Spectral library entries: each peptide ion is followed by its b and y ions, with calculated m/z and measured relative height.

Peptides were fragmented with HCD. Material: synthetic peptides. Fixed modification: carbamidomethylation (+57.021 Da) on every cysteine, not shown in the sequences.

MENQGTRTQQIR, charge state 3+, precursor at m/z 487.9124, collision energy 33
175.119 9 y1
261.090 12 b2
375.133 2 b3
401.238 2 y6^2
416.262 2 y3
451.762 3 y7^2
480.273 24 y8^2
544.302 18 y9^2
601.323 100 y10^2
645.368 3 y5
665.845 70 y11^2

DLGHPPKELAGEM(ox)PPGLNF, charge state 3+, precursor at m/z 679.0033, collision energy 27
166.086 100 y1
229.118 18 b2
280.129 55 y2
423.199 47 b4
494.267 4 b9^2
520.251 8 b5
529.785 3 b10^2
547.287 4 y5
622.817 10 b12^2
644.340 20 y6
696.335 81 b13^2
744.861 25 b14^2
793.388 5 b15^2
821.898 85 b16^2
878.440 71 b17^2
903.946 13 y17^2
935.462 41 b18^2
1058.563 6 b10
1244.627 4 b12
1391.662 16 b13

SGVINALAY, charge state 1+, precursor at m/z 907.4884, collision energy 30
182.081 3 y1
244.129 57 b3
253.118 6 y2
357.213 26 b4
471.256 12 b5
542.293 100 b6
551.282 4 y5
655.377 19 b7
664.366 3 y6
726.414 9 b8

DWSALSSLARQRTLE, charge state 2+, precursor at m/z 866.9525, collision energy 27
148.060 2 y1
261.145 2 y2
302.114 3 b2
389.146 2 b3
460.183 3 b4
573.267 3 b5
646.352 3 y5
660.299 1 b6
672.883 2 y12^2
686.360 7 b12^2
716.399 2 y13^2
736.884 2 b13^2
793.426 10 b14^2
809.439 100 y14^2
1087.553 1 b10

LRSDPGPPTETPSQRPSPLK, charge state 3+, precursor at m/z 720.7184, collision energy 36
147.113 12 y1
260.197 1 y2
270.192 2 b2
285.156 2 b5^2
313.666 7 b6^2
357.250 5 y3
362.193 15 b7^2
410.719 5 b8^2
461.243 4 b9^2
472.251 66 b4
505.293 14 y9^2
525.764 2 b10^2
541.334 4 y5
555.817 4 y10^2
569.304 3 b5
576.288 1 b11^2
626.326 100 b6
697.436 2 y6
719.388 2 y13^2
723.378 6 b7
767.915 6 y14^2
796.426 2 y15^2
810.410 1 b15^2
825.494 2 y7
844.952 2 y16^2
902.453 3 b17^2
912.526 7 y8
921.479 5 b9
1007.521 3 b19^2
1009.579 49 y9
1050.521 9 b10
1110.627 10 y10
1151.569 3 b11
1239.669 5 y11
1340.717 3 y12
1437.770 10 y13

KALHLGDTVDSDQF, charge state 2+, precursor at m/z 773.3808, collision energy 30
166.086 26 y1
200.139 5 b2
294.145 35 y2
313.223 17 b3
368.211 3 b7^2
409.172 7 y3
418.735 17 b8^2
450.282 59 b4
468.269 17 b9^2
496.204 3 y4
525.783 63 b10^2
563.366 61 b5
569.299 27 b11^2
611.231 5 y5
620.388 10 b6
626.812 100 b12^2
673.815 3 y12^2
690.841 55 b13^2
710.299 2 y6
735.415 32 b7
836.462 26 b8
935.531 50 b9
983.395 2 y9
1050.558 52 b10
1096.479 3 y10
1137.590 22 b11
1233.538 5 y11
1252.617 53 b12
1380.675 4 b13

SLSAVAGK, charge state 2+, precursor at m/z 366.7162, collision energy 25
147.113 9 y1
201.123 33 b2
204.134 9 y2
275.171 17 y3
288.155 2 b3
374.240 10 y4
445.277 9 y5
532.309 100 y6
645.393 2 y7

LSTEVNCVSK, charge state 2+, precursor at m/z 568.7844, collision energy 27
147.113 8 y1
201.123 38 b2
234.145 20 y2
302.171 2 b3
333.213 6 y3
353.681 2 y6^2
418.203 3 y7^2
431.214 6 b4
468.726 23 y8^2
493.244 16 y4
512.242 5 y9^2
530.282 2 b5
607.287 63 y5
706.355 93 y6
835.398 61 y7
936.445 100 y8
1023.478 71 y9